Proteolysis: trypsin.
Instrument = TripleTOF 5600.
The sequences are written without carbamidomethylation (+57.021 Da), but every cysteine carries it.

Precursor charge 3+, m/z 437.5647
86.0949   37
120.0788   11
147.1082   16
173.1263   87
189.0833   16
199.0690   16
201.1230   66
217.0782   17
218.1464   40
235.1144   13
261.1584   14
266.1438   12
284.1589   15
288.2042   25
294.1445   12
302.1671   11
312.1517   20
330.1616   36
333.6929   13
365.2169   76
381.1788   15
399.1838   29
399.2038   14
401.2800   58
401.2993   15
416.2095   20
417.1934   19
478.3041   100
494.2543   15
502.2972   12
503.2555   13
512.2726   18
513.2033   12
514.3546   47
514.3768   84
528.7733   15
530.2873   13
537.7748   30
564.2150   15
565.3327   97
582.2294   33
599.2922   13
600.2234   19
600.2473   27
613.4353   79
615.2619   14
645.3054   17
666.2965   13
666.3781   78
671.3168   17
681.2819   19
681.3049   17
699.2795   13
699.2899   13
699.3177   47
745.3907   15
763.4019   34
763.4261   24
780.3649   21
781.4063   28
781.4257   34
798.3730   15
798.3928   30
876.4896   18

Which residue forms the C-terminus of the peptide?
Lysine [K].

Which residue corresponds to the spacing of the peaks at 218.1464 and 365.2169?
The gap comes to 147.0705. The residue that fits is phenylalanine (F), residue mass 147.0684.

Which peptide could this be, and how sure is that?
{"SLESLDTSLFAK": "firm"}

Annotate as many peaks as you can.
86.0949 imm L/I | 120.0788 imm F | 173.1263 a2 | 201.1230 b2 | 218.1464 y2 | 261.1584 LF internal | 302.1671 a3 | 312.1517 b3-H2O | 330.1616 b3 | 333.6929 y6++ | 365.2169 y3 | 399.1838 b4-H2O | 417.1934 b4 | 478.3041 y4 | 512.2726 b5-H2O | 530.2873 b5 | 565.3327 y5 | 645.3054 b6 | 666.3781 y6 | 763.4019 y7-H2O | 781.4063 y7 | 876.4896 y8-H2O

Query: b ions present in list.
b2, b3, b4, b5 and b6.

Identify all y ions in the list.
y2, y3, y4, y5, y6 and y7.

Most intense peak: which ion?
m/z 478.3041 is assigned as y4, that is, the last 4 residues (LFAK), charge 1+.

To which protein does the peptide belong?
Splicing factor 3A subunit 3 (SF3A3, Q12874), residues 292 to 303.